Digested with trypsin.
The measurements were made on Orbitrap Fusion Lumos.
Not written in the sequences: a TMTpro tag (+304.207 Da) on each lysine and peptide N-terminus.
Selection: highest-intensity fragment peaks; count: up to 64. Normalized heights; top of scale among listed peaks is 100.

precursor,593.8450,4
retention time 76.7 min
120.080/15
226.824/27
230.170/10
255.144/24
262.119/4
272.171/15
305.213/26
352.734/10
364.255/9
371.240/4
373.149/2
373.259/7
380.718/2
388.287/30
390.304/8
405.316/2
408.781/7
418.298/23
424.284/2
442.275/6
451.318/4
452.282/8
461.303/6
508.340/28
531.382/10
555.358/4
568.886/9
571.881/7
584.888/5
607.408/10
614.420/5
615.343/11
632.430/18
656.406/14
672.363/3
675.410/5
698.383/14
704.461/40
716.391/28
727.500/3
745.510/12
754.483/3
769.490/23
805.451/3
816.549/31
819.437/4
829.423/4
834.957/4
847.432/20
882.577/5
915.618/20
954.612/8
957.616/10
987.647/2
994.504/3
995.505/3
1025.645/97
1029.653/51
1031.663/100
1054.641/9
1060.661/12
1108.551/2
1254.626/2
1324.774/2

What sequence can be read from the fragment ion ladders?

The precursor sits at m/z 593.8450 with charge 4+, so the neutral mass is 2371.351 Da.

Beginning at water plus a proton (19.018), read the y ions from the C-terminus:
y1 451.318: +432.300 = K(+304.21)
y2 508.340: +57.022 = G
y3 607.408: +99.068 = V
y4 704.461: +97.053 = P
The gap from the last y ion to the whole peptide (MH+) is 1667.90, which corresponds to a gap of unknown composition

b ladder from the N-terminus, baseline proton = 1.007:
b1 452.282: +451.275 = F with the terminal +304.21
b2 615.343: +163.061 = Y
b3 716.391: +101.048 = T
b4 847.432: +131.041 = M
b5 994.504: +147.072 = F
b6 1108.551: +114.047 = N

The complement of y 704.461 lies 560.35 from b 1108.551: a gap, perhaps K(+304.21) + Q

Sequence with mass gaps: FYTMFN(560.35 Da)PVGK.

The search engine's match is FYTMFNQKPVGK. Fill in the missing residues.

560.35 Da is QK[TMTpro], whose residues add up to 560.361.
Total: 2371.354 Da calculated, 2371.351 Da from the precursor.

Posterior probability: 0.99
What each peak is:
120.080 → imm F
305.213 → intact tag
352.734 → y4++
424.284 → a1
451.318 → y1
452.282 → b1
508.340 → y2
568.886 → y5++
607.408 → y3
615.343 → b2
675.410 → int NQK
698.383 → b3-H2O
704.461 → y4
716.391 → b3
819.437 → a4
829.423 → b4-H2O
834.957 → b8++
847.432 → b4
994.504 → b5
995.505 → b5 13C
1108.551 → b6
Looks chimeric with: LITIAVPR (2+, m/z 593.90): y2 272.171, y3 371.240, y4 442.275, b2 531.382, y5 555.358, b3 632.430, y6 656.406, b4 745.510, y7 769.490, b5 816.549, b6 915.618